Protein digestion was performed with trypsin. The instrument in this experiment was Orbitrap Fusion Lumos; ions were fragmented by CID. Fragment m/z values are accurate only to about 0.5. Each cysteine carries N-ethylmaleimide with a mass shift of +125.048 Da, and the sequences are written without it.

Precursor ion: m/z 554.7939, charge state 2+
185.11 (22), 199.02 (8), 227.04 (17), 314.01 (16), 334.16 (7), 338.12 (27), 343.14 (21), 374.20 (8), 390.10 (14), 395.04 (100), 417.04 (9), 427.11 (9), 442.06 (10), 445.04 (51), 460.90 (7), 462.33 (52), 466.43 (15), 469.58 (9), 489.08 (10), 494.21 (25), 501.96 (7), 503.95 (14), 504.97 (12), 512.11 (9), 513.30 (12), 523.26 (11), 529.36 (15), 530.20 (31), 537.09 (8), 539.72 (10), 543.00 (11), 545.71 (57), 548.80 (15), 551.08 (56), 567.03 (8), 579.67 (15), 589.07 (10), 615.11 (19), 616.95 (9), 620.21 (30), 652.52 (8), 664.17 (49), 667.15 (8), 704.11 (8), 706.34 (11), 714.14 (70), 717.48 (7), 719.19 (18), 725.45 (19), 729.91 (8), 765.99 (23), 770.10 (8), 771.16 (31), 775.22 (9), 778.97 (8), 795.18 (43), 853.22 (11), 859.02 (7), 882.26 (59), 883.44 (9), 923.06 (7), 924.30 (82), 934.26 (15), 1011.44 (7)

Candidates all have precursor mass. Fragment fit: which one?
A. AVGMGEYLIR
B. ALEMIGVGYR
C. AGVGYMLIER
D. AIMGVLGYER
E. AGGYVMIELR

B (ALEMIGVGYR). Matches among the b and y ions: 3 for A, 15 for B, 4 for C, 4 for D and 6 for E.

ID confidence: secure, 99%
Interpreted peaks: [(185.11, "b2"), (314.01, "b3"), (338.12, "y2"), (395.04, "y3"), (417.04, "a4"), (427.11, "b4-H2O"), (445.04, "b4"), (494.21, "y4"), (545.71, "prec-H2O++"), (551.08, "y5"), (615.11, "b6"), (664.17, "y6"), (714.14, "b7"), (771.16, "b8"), (795.18, "y7"), (924.30, "y8"), (934.26, "b9")]